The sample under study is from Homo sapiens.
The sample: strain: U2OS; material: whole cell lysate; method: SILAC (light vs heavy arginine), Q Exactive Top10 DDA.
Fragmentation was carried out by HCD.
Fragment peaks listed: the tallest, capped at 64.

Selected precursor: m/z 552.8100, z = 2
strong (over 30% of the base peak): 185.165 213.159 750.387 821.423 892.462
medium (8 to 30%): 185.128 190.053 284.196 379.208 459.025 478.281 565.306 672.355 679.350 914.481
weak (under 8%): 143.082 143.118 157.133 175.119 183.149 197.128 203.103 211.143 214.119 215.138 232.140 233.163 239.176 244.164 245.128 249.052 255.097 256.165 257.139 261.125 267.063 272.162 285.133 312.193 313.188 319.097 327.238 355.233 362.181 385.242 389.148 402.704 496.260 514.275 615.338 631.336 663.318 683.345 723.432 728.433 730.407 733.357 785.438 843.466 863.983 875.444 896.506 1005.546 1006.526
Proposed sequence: VLAAANSVFGR - near certain, 99%
Mods: none
Error: -3.0 ppm
Intensity explained: 70%
Protein: DNA replication licensing factor MCM5 (MCM5, P33992)
Precursor neutral mass: 1103.605 Da
What each peak is:
  143.082 AA internal
  157.133 LA-28 internal
  175.119 y1
  185.128 LA internal
  185.165 a2
  213.159 b2
  214.119 AAA internal
  232.140 y2
  256.165 LAA internal
  284.196 b3
  327.238 a4
  355.233 b4
  362.181 y3-17
  379.208 y3
  402.704 y8-17(2+)
  478.281 y4
  565.306 y5
  679.350 y6
  733.357 y7-17
  750.387 y7
  821.423 y8
  892.462 y9
  1005.546 y10